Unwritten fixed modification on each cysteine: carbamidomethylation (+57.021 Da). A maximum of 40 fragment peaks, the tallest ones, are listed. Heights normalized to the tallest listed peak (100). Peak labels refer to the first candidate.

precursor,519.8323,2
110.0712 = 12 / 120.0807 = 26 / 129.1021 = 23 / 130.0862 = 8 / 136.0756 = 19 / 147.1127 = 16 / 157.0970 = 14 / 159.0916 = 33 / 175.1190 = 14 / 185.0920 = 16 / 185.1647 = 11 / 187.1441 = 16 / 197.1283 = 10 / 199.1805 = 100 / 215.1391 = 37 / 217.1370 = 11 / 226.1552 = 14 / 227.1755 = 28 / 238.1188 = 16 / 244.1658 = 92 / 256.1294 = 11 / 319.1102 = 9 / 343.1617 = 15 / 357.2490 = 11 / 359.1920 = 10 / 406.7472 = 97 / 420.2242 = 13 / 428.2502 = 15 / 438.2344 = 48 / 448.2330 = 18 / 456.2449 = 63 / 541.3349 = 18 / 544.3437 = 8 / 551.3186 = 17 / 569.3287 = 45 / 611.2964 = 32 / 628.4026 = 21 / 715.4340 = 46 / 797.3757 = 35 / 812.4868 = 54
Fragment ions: 147.1127 [y1 +K]; 244.1658 [y2 +P]; 357.2490 [y3 +I]; 628.4026 [y6 +ASL]; 715.4340 [y7 +S]; 812.4868 [y8 +P]; 406.7472 [y8++]; 227.1755 [b2 +IL]; 569.3287 [b6]; 129.1021 [y1-H2O]; 130.0862 [y1-NH3]; 226.1552 [y2-H2O]; 551.3186 [b6-H2O]; 199.1805 [a2]; 541.3349 [a6]; 157.0970 [PS-CO internal]; 185.0920 [PS internal]; 238.1188 [PSA-H2O internal]; 256.1294 [PSA internal]; 343.1617 [PSAS internal]; 359.1920 [SASL internal]; 456.2449 [PSASL internal]
What it could be:
1. ILPSASLIPK, probability 99%
PTMs: none | Matched intensity: 67% | Measured neutral mass: 1037.650 Da

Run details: The digestion used trypsin. Instrument: Orbitrap Exploris 480 (fragmentation by HCD).